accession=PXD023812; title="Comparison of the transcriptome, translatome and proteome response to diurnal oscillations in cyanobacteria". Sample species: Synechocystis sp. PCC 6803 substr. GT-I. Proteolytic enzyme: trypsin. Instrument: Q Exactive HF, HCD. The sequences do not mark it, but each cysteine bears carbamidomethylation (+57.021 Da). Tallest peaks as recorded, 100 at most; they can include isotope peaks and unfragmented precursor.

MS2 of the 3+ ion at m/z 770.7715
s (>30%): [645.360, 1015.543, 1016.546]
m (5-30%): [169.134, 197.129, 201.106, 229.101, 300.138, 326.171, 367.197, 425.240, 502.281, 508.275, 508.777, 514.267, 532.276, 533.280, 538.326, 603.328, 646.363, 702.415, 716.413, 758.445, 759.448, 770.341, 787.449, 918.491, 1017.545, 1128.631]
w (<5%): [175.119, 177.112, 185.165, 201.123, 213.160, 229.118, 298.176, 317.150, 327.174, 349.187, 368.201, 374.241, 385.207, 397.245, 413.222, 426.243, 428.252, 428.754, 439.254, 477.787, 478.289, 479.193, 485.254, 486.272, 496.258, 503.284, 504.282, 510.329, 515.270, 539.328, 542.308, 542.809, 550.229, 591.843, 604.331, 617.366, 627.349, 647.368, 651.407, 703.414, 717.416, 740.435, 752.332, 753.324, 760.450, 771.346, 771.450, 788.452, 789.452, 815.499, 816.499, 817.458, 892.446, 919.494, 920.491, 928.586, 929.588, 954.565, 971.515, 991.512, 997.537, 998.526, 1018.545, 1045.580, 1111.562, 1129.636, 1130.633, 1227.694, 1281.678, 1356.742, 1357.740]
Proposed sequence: [+26.0157]-LGSTFLLPVEVIPMALTPVMR
P(correct): 90%
Explained intensity: 88%
Bond coverage: 15 of 20
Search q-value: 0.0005
Source protein: Ribose-5-phosphate isomerase A (rpiA, Q55766)
Position in protein: 134-154
Organism: Synechocystis sp.
Precursor neutral mass: 2309.293 Da
Residues whose order the peaks leave open: L1-G2, S3-T4, P8-V9, P18-M20
Fragment annotation: y1 = 175.119 | y4 = 502.281 | y5 = 603.328 | y6 = 716.413 | y7 = 787.449 | y8 = 918.491 | y9 = 1015.543 | y9++ = 508.275 | y10 = 1128.631 | y11 = 1227.694 | y12 = 1356.742 | b2 = 197.129 | b4 = 385.207 | b5 = 532.276 | b6 = 645.360 | b7 = 758.445 | b9 = 954.565 | y4-NH3 = 485.254 | y9-H2O = 997.537 | y9-NH3 = 998.526 | b4-H2O = 367.197 | b5-H2O = 514.267 | b6-H2O = 627.349 | b7-H2O = 740.435 | a2 = 169.134 | a5 = 504.282 | a6 = 617.366 | VI-CO internal = 185.165 | PM-CO internal = 201.106 | VE-CO internal = 201.123 | VI internal = 213.160 | PM internal = 229.101 | VE internal = 229.118 | TPV internal = 298.176 | PMA internal = 300.138 | PVE internal = 326.171 | FLL internal = 374.241 | IPMA internal = 413.222 | PVEV internal = 425.240 | LPVE internal = 439.254 | PVEVI internal = 538.326 | PVE internal isotope = 327.174 | b4-H2O isotope = 368.201 | PVEV internal isotope = 426.243 | y4 isotope = 503.284 | y9++ isotope = 508.777 | b5-H2O isotope = 515.270 | b5 isotope = 533.280 | PVEVI internal isotope = 539.328 | y5 isotope = 604.331 | b6 isotope = 646.363 | b6 2nd isotope = 647.368 | y6 isotope = 717.416 | b7 isotope = 759.448 | b7 2nd isotope = 760.450 | y7 isotope = 788.452 | y7 2nd isotope = 789.452 | y8 isotope = 919.494 | y8 2nd isotope = 920.491 | y9 isotope = 1016.546 | y9 2nd isotope = 1017.545 | y9 3rd isotope = 1018.545 | y10 isotope = 1129.636 | y10 2nd isotope = 1130.633 | y12 isotope = 1357.740